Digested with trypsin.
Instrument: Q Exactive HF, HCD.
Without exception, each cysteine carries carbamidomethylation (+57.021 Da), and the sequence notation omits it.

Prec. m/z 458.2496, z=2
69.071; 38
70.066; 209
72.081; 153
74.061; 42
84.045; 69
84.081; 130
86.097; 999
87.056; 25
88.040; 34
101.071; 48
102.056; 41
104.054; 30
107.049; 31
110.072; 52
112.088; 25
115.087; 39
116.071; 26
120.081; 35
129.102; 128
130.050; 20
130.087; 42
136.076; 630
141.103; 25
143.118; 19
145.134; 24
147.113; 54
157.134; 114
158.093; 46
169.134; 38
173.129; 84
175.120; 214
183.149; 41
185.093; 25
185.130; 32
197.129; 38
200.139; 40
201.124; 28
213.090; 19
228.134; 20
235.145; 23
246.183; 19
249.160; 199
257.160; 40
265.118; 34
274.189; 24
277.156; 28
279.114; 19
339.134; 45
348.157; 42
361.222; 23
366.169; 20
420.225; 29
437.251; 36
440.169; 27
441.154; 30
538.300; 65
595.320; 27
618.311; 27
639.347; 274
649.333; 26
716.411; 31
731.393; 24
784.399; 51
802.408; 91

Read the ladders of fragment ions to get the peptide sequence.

The precursor ion (m/z 458.2496, charge 2+) has a neutral mass of 914.485 Da.

y ions in order from the C-terminus, measured from water plus a proton (19.018):
y1 175.120: +156.102 = R
y2 274.189: +99.069 = V
y3 437.251: +163.062 = Y
y4 538.300: +101.049 = T
y5 639.347: +101.047 = T
y6 802.408: +163.061 = Y
Remaining mass between the last y ion and MH+: 113.08 = L/I

The peptide matched here is IYTTYVR; its mass is calculated as 914.486 Da. The masses do not tell L from I, so that choice is not read from the ladders.

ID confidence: firm, 99%
Annotated peaks: 72.081 immonium V | 74.061 immonium T | 86.097 immonium L/I | 112.088 immonium R-17 | 136.076 immonium Y | 158.093 y1-17 | 175.120 y1 | 249.160 a2 | 257.160 y2-17 | 265.118 int(YT) | 274.189 y2 | 277.156 b2 | 348.157 int(YTT-18) | 366.169 int(YTT) | 420.225 y3-17 | 437.251 y3 | 538.300 y4 | 639.347 y5 | 784.399 y6-18 | 802.408 y6